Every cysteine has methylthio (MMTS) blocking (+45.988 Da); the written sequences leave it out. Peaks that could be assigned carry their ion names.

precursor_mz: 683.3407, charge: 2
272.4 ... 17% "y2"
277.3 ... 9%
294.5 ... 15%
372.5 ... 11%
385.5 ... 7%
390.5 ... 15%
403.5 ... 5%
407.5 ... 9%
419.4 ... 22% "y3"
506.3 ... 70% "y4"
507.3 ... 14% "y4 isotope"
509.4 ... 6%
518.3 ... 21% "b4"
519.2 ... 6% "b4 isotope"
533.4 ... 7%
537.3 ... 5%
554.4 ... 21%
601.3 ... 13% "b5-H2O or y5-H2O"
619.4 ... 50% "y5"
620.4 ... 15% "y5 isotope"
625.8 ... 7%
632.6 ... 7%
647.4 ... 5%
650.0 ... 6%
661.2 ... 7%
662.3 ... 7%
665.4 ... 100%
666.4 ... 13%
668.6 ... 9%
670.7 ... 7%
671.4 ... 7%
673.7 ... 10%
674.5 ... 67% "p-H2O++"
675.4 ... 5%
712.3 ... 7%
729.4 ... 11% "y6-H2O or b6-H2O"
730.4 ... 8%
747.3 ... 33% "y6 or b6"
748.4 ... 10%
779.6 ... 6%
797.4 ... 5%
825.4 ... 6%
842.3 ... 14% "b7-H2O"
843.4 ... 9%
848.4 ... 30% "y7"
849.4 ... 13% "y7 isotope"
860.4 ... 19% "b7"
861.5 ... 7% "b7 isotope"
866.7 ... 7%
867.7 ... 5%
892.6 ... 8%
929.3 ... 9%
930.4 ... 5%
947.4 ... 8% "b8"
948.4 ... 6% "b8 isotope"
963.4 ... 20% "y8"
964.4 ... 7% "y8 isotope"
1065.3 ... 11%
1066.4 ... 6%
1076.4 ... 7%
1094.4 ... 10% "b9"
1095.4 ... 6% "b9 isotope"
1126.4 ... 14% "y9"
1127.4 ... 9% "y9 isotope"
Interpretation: [Gln->pyro-Glu]-QKYDTQISFPR
Estimated confidence: 0.99
Chemical formula: C62H92N16O19
Calculated mass: 1364.6725 Da
Explained intensity: 55%
Cleavages seen: 7 of 10
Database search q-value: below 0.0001
Protein's organism: Bemisia tabaci
Measured neutral mass: 1364.667 Da
Order not fixed by the main ion series: Q1-K2, T5-Q6, P10-R11

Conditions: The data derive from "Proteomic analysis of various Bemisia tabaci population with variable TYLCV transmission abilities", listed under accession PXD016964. organism=Bemisia tabaci. Conditions of this sample: material: whole adult insects; medium: cotton seedlings. Cleavage enzyme: trypsin. Recorded on LTQ Orbitrap Velos. Expect fragment mass errors of up to 0.5 m/z.